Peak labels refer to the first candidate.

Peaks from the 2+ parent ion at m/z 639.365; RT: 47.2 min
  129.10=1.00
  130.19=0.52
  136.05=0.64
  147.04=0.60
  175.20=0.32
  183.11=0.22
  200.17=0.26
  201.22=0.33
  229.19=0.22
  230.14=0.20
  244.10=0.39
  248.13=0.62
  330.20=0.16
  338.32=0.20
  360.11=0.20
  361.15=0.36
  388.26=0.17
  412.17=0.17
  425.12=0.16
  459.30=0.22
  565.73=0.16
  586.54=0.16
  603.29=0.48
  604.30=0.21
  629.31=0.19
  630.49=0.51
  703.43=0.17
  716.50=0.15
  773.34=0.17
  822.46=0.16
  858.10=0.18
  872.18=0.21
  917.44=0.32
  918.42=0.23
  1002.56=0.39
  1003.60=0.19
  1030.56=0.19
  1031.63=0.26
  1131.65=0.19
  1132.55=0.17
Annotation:
147.04  y1 +K
248.13  y2 +T
361.15  y3 +L
338.32  y7++
603.29  b5
716.50  b6 +I
917.44  b9 +GGS
459.30  b9++
1030.56  b10 +L
1131.65  b11 +T
129.10  a1
773.34  b7 or y8-NH3
630.49  precursor-H2O++
604.30  b5 iso1
918.42  b9 iso1
Plausible peptides:
* RFAIDIGGSLTK | 99%
Molecular formula: C57H96N16O17
Share of listed intensity explained: 47%
Cleavages seen: 5 of 11
Neutral mass: 1276.715 Da
Stretches of unproven order: R1-D5, G7-S9

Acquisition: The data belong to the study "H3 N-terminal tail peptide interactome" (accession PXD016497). The sample comes from Xenopus laevis. Experimental condition: material: egg extract; extract: biotinylated H3.3 N-terminal tail peptide pull-down, streptavidin beads. Digestion was done with trypsin. Recorded with HCD fragmentation (instrument: Orbitrap Fusion). The fragment scans are low resolution (about ±0.5 m/z).